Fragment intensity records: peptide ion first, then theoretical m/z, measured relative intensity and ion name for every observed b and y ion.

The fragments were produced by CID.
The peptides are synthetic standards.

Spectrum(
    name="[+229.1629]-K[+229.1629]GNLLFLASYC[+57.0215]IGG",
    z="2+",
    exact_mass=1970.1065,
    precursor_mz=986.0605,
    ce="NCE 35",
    data={406.1755: (3, "y(4)"), 569.2388: (1, "y(5)"), 587.4281: (3, "b(1)"), 622.9102: (18, "b(7)++"), 644.4496: (1, "b(2)"), 656.2708: (3, "y(6)"), 658.4288: (36, "b(8)++"), 701.9448: (23, "b(9)++"), 727.3079: (2, "y(7)"), 758.4925: (4, "b(3)"), 783.4764: (13, "b(10)++"), 840.3920: (7, "y(8)"), 863.4918: (100, "b(11)++"), 871.5765: (13, "b(4)"), 920.0338: (57, "b(12)++"), 948.5445: (44, "b(13)++"), 1100.5444: (9, "y(10)"), 1131.7290: (20, "b(6)"), 1244.8131: (20, "b(7)"), 1315.8502: (22, "b(8)"), 1384.6930: (2, "y(13)"), 1402.8822: (10, "b(9)"), 1565.9456: (8, "b(10)")}
)

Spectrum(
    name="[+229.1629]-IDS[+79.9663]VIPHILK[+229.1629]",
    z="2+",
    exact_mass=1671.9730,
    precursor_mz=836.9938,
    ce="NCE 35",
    data={343.2543: (29, "b(1)"), 376.2757: (31, "y(1)"), 458.2812: (100, "b(2)"), 475.3234: (1, "y(6)++"), 489.3598: (38, "y(2)"), 524.8577: (2, "y(7)++"), 592.8175: (3, "b(8)++"), 602.4438: (28, "y(3)"), 608.3568: (2, "y(8)++"), 625.2796: (3, "b(3)"), 649.3596: (4, "b(9)++"), 665.8703: (3, "y(9)++"), 724.3480: (41, "b(4)"), 739.5027: (75, "y(4)"), 949.6396: (22, "y(6)"), 1048.7080: (19, "y(7)"), 1071.5437: (7, "b(7)"), 1184.6278: (6, "b(8)"), 1215.7064: (21, "y(8)"), 1297.7119: (9, "b(9)"), 1330.7333: (2, "y(9)")}
)

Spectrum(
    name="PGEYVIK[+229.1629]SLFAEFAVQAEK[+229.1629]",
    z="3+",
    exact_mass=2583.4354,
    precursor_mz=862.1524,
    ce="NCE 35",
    data={284.1241: (4, "b(3)"), 352.7107: (3, "y(4)++"), 376.2757: (49, "y(1)"), 402.2448: (3, "y(5)++"), 447.1874: (7, "b(4)"), 505.3183: (64, "y(2)"), 508.8026: (12, "b(7)++"), 511.2976: (1, "y(7)++"), 546.2559: (11, "b(5)"), 552.3185: (3, "b(8)++"), 575.8189: (5, "y(8)++"), 576.3555: (96, "y(3)"), 608.8606: (22, "b(9)++"), 611.3375: (2, "y(9)++"), 659.3399: (13, "b(6)"), 682.3948: (16, "b(10)++"), 684.8717: (5, "y(10)++"), 704.4140: (97, "y(4)"), 717.9133: (15, "b(11)++"), 741.4137: (6, "y(11)++"), 782.4346: (51, "b(12)++"), 784.9297: (15, "y(12)++"), 803.4824: (71, "y(5)"), 855.9689: (3, "b(13)++"), 874.5195: (41, "y(6)"), 891.4874: (100, "b(14)++"), 941.0216: (91, "b(15)++"), 963.5587: (9, "y(13)++"), 1005.0509: (88, "b(16)++"), 1016.5978: (28, "b(7)"), 1020.1007: (16, "y(14)++"), 1021.5880: (27, "y(7)"), 1040.5695: (81, "b(17)++"), 1069.6349: (4, "y(15)++"), 1103.6299: (5, "b(8)"), 1105.0907: (58, "b(18)++"), 1150.6306: (10, "y(8)"), 1151.1666: (12, "y(16)++"), 1215.6879: (16, "y(17)++"), 1216.7139: (11, "b(9)"), 1221.6677: (13, "y(9)"), 1244.1986: (1, "y(18)++"), 1363.7823: (7, "b(10)"), 1368.7361: (12, "y(10)"), 1434.8195: (5, "b(11)"), 1481.8202: (2, "y(11)"), 1563.8621: (3, "b(12)"), 1568.8522: (12, "y(12)")}
)

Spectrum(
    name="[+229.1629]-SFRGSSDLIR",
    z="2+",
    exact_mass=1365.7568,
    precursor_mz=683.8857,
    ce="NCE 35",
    data={288.2030: (2, "y(2)"), 317.2022: (1, "b(1)"), 401.2871: (93, "y(3)"), 464.2707: (2, "b(2)"), 483.7458: (19, "b(7)++"), 516.3140: (3, "y(4)"), 525.7881: (4, "y(9)++"), 540.2878: (5, "b(8)++"), 596.8298: (14, "b(9)++"), 603.3461: (4, "y(5)"), 620.3718: (20, "b(3)"), 677.3932: (3, "b(4)"), 690.3781: (2, "y(6)"), 747.3995: (12, "y(7)"), 764.4252: (1, "b(5)"), 851.4573: (2, "b(6)"), 903.5007: (1, "y(8)"), 966.4843: (100, "b(7)"), 1079.5682: (5, "b(8)"), 1192.6523: (27, "b(9)")}
)

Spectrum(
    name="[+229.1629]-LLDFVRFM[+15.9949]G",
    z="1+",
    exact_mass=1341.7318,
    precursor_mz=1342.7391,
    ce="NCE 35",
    data={456.3383: (1, "b(2)"), 526.2442: (1, "y(4)"), 571.3653: (14, "b(3)"), 625.3126: (3, "y(5)"), 718.4337: (7, "b(4)"), 772.3810: (100, "y(6)"), 817.5021: (13, "b(5)"), 887.4080: (7, "y(7)"), 973.6032: (34, "b(6)"), 1000.4921: (3, "y(8)"), 1120.6716: (20, "b(7)"), 1267.7070: (33, "b(8)")}
)

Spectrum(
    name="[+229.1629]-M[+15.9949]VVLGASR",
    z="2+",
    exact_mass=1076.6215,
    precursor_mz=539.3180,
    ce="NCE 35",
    data={175.1190: (47, "y(1)"), 252.1505: (1, "y(5)++"), 262.1510: (10, "y(2)"), 333.1881: (9, "y(3)"), 377.2056: (47, "b(1)"), 390.2096: (27, "y(4)"), 476.2740: (30, "b(2)"), 503.2936: (44, "y(5)"), 575.3424: (36, "b(3)"), 602.3621: (43, "y(6)"), 688.4265: (60, "b(4)"), 701.4304: (100, "y(7)"), 745.4479: (29, "b(5)"), 816.4851: (60, "b(6)"), 903.5171: (87, "b(7)")}
)

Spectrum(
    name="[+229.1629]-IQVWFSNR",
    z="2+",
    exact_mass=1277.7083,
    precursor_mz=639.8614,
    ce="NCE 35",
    data={289.1619: (4, "y(2)"), 343.2543: (50, "b(1)"), 376.1939: (8, "y(3)"), 471.3128: (65, "b(2)"), 523.2623: (17, "y(4)"), 570.3813: (66, "b(3)"), 709.3416: (49, "y(5)"), 756.4606: (68, "b(4)"), 808.4100: (35, "y(6)"), 903.5290: (47, "b(5)"), 936.4686: (100, "y(7)"), 990.5610: (22, "b(6)"), 1104.6040: (24, "b(7)")}
)

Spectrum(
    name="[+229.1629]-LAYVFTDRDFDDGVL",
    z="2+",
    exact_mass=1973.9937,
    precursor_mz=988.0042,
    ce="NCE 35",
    data={343.2543: (5, "b(1)"), 414.2914: (17, "b(2)"), 577.3547: (8, "b(3)"), 598.3373: (3, "b(8)++"), 655.8508: (13, "b(9)++"), 676.4232: (10, "b(4)"), 729.3849: (6, "b(10)++"), 781.3621: (1, "y(13)++"), 786.8984: (57, "b(11)++"), 816.8807: (1, "y(14)++"), 823.4915: (7, "b(5)"), 844.4119: (100, "b(12)++"), 872.9226: (17, "b(13)++"), 922.4568: (45, "b(14)++"), 924.5392: (7, "b(6)"), 936.4421: (16, "y(8)"), 1039.5662: (17, "b(7)"), 1051.4691: (2, "y(9)"), 1152.5167: (2, "y(10)"), 1299.5852: (7, "y(11)"), 1310.6942: (2, "b(9)"), 1398.6536: (5, "y(12)"), 1561.7169: (5, "y(13)"), 1632.7540: (5, "y(14)")}
)

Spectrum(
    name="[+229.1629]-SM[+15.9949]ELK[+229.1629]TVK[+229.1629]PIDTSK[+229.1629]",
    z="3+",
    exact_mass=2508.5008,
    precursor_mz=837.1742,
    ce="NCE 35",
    data={376.2757: (14, "y(1)"), 564.3555: (86, "y(3)"), 623.8922: (43, "y(7)++"), 679.3824: (29, "y(4)"), 723.9503: (14, "y(9)++"), 792.4664: (29, "y(5)"), 811.0017: (86, "b(8)++"), 889.5192: (57, "y(6)"), 973.5836: (100, "b(11)++")}
)

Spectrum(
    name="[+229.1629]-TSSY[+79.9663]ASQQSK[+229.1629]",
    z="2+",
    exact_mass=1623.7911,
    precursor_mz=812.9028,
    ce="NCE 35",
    data={331.2179: (60, "b(1)"), 376.2757: (100, "y(1)"), 403.7321: (18, "y(5)++"), 418.2499: (34, "b(2)"), 439.2507: (1, "y(6)++"), 463.3078: (86, "y(2)"), 505.2820: (26, "b(3)"), 560.7655: (5, "y(7)++"), 591.3663: (53, "y(3)"), 604.2815: (5, "y(8)++"), 719.4249: (42, "y(4)"), 748.3116: (52, "b(4)"), 806.4570: (43, "y(5)"), 819.3487: (23, "b(5)"), 877.4941: (46, "y(6)"), 906.3807: (10, "b(6)"), 1034.4393: (43, "b(7)"), 1120.5237: (27, "y(7)"), 1162.4979: (45, "b(8)"), 1207.5558: (53, "y(8)"), 1249.5299: (19, "b(9)"), 1294.5878: (73, "y(9)")}
)